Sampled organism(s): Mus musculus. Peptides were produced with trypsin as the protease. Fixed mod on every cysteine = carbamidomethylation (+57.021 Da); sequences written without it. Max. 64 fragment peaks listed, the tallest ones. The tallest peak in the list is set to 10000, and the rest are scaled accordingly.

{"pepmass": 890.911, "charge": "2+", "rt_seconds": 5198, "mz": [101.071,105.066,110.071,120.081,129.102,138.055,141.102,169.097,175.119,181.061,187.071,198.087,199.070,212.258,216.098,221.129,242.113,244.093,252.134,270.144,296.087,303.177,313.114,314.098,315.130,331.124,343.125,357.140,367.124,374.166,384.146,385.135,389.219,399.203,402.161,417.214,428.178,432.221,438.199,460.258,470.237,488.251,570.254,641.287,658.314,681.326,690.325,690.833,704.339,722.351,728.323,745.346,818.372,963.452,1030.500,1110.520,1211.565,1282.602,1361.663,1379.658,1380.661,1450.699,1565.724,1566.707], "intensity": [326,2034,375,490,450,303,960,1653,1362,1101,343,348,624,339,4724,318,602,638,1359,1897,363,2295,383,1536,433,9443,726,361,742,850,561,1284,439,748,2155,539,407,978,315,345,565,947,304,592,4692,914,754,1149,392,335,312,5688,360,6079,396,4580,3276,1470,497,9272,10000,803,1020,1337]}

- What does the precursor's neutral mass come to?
  1779.807 Da, obtained as 2 × (m/z − 1.00728).

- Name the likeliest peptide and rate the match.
  SQDAPATFAFSPEEQR
P(correct): 99%
Not ruled out: none

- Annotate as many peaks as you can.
  * 101.071 = immonium Q
* 120.081 = immonium F
* 141.102 = AP-CO internal
* 169.097 = AP internal
* 175.119 = y1
* 187.071 = DA internal
* 198.087 = b2-H2O
* 199.070 = b2-NH3
* 216.098 = b2
* 244.093 = QD internal
* 252.134 = PAT-H2O internal
* 270.144 = PAT internal
* 303.177 = y2
* 313.114 = b3-H2O
* 314.098 = b3-NH3
* 315.130 = QDA internal
* 331.124 = b3
* 374.166 = a4
* 384.146 = b4-H2O
* 385.135 = b4-NH3
* 402.161 = b4
* 417.214 = PATF internal
* 432.221 = y3
* 488.251 = PATFA internal
* 570.254 = b6
* 641.287 = y5-NH3
* 658.314 = y5
* 681.326 = y12-H2O 2+
* 690.325 = y12 2+
* 690.833 = y12 2+ 13C
* 728.323 = y6-NH3
* 745.346 = y6
* 818.372 = b8
* 963.452 = y8
* 1110.520 = y9
* 1211.565 = y10
* 1282.602 = y11
* 1379.658 = y12
* 1380.661 = y12 13C
* 1450.699 = y13
* 1565.724 = y14

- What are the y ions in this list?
  y1, y2, y3, y5, y6, y8, y9, y10, y11, y12, y13 and y14.

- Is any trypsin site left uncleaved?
  Missed cleavages: none.

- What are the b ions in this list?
  b2, b3, b4, b6 and b8.

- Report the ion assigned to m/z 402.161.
  The m/z 402.161 peak is b4, meaning the first 4 residues (SQDA), charge 1+.